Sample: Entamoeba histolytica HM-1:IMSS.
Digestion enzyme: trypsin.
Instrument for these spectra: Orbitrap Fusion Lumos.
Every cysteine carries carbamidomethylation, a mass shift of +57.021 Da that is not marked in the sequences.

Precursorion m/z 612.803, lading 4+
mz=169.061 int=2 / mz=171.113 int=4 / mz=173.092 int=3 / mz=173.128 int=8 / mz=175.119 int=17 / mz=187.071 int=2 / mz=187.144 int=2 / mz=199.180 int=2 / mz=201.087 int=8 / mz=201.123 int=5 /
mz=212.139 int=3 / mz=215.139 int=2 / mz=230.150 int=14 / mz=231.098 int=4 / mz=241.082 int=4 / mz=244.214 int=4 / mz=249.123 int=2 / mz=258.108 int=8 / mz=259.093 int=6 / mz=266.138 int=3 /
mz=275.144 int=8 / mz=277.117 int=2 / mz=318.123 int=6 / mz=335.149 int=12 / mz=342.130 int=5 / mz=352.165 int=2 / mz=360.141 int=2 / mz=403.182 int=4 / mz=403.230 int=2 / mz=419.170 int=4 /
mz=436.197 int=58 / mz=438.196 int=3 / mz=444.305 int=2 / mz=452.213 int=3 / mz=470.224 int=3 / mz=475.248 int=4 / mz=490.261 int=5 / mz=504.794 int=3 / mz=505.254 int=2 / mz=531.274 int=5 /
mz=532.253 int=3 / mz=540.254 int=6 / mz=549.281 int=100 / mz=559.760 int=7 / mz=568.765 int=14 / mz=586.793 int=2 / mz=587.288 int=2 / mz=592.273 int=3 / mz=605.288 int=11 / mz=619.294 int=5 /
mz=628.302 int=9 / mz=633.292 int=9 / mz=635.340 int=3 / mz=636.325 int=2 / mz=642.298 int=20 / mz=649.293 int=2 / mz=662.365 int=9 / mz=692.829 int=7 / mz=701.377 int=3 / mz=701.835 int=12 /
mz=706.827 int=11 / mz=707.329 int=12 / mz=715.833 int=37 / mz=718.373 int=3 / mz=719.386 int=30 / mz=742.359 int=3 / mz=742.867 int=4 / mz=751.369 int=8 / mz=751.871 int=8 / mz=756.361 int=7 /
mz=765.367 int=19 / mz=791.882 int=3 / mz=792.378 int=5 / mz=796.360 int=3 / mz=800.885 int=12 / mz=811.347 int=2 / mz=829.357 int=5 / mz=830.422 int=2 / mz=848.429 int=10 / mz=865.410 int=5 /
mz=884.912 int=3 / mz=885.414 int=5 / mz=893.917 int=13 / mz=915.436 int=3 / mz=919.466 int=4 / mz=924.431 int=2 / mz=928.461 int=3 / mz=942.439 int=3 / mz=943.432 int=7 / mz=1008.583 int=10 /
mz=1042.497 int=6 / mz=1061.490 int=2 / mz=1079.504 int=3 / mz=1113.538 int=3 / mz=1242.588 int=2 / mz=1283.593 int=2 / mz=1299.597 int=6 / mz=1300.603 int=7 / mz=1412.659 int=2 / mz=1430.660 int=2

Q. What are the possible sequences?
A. EETKPEDIHGFFVAEGILTCR
P(correct): 0.99

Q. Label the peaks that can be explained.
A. 169.061 internal EG-H2O, 171.113 internal VA, 173.092 internal AE-CO, 175.119 y1, 187.071 internal EG, 187.144 internal LT-CO, 201.087 internal AE, 212.139 internal TK-H2O, 215.139 internal LT, 230.150 internal TK, 231.098 a2, 241.082 b2-H2O, 258.108 internal AEG, 259.093 b2, 266.138 y4-H2O²⁺, 275.144 y4²⁺, 318.123 y2-NH3, 335.149 y2, 342.130 b3-H2O, 352.165 internal GFF, 360.141 b3, 419.170 y3-NH3, 436.197 y3, 470.224 b4-H2O, 531.274 y4-H2O, 532.253 y4-NH3, 540.254 b9²⁺, 549.281 y4, 559.760 b10-H2O²⁺, 568.765 b10²⁺, 592.273 internal PEDIH, 633.292 b11-H2O²⁺, 642.298 b11²⁺, 649.293 internal PEDIHG, 662.365 y5, 701.377 y6-H2O, 706.827 b12-H2O²⁺, 707.329 b12-H2O²⁺+i, 715.833 b12²⁺, 719.386 y6, 756.361 b13-H2O²⁺, 765.367 b13²⁺, 791.882 b14-H2O²⁺, 792.378 b14-NH3²⁺, 800.885 b14²⁺, 811.347 b7-H2O, 829.357 b7, 830.422 y7-H2O, 848.429 y7, 865.410 b15²⁺, 884.912 b16-H2O²⁺, 885.414 b16-H2O²⁺+i, 893.917 b16²⁺, 919.466 y8, 924.431 b8-H2O, 942.439 b8, 1061.490 b9-H2O, 1079.504 b9, 1283.593 b11, 1412.659 b12-H2O, 1430.660 b12

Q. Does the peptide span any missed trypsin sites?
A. Zero.